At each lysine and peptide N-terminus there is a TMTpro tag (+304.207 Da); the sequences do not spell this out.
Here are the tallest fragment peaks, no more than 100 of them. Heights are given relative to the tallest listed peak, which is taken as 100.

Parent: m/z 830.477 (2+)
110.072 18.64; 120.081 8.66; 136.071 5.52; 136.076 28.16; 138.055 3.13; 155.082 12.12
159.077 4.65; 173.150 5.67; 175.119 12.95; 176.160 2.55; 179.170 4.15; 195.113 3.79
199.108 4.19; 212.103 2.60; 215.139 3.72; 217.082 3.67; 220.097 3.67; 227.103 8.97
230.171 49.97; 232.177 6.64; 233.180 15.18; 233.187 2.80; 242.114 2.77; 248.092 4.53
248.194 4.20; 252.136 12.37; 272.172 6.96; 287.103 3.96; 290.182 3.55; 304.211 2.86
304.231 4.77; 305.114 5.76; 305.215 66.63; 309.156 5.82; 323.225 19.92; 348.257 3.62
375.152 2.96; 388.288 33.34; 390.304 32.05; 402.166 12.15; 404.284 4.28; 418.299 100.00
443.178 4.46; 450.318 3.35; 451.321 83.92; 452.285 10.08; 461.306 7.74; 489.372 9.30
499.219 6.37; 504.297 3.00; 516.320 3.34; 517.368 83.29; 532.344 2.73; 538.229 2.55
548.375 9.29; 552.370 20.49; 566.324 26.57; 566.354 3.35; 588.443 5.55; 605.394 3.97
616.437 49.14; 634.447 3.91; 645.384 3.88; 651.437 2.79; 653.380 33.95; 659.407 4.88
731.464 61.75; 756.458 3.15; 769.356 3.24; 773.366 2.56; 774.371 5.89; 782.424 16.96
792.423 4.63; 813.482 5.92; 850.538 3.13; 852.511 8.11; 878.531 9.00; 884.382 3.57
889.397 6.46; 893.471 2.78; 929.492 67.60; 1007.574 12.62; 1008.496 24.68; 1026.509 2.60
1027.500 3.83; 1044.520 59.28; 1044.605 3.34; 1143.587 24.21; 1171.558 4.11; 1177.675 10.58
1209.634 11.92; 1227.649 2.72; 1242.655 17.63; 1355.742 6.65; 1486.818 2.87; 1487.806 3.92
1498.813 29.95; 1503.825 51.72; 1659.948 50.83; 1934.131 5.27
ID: LVVN(+0.98)FESDK
Chance of being right: 0.99
PTMs: deamidation on N4 | Chemical formula: C63[13C]14H124N12[15N]4O23 | Explained intensity: 56% | Source protein: Protein-glutamine gamma-glutamyltransferase 2 (TGM2, P21980) | Taxon: Homo sapiens | Residues whose order the peaks leave open: S7-D8
Identified fragments: 120.081 Imm-F | 217.082 int ES | 305.215 tag ion | 390.304 a1 | 418.299 b1 | 451.321 y1 | 489.372 a2 | 517.368 b2 | 588.443 a3 | 616.437 b3 | 653.380 y3 | 731.464 b4 | 782.424 y4 | 850.538 a5 | 878.531 b5 | 929.492 y5 | 1007.574 b6 | 1026.509 y6-H2O | 1027.500 y6-NH3 | 1044.520 y6 | 1143.587 y7 | 1209.634 b8 | 1242.655 y8 | 1659.948 precursor

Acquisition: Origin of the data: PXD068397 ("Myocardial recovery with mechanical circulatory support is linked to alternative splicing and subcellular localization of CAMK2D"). Derived from Homo sapiens. Digest: trypsin. Run on Q Exactive HF-X. The peak lists were processed by MaxQuant, which moves fragments of known charge to their 1+ m/z.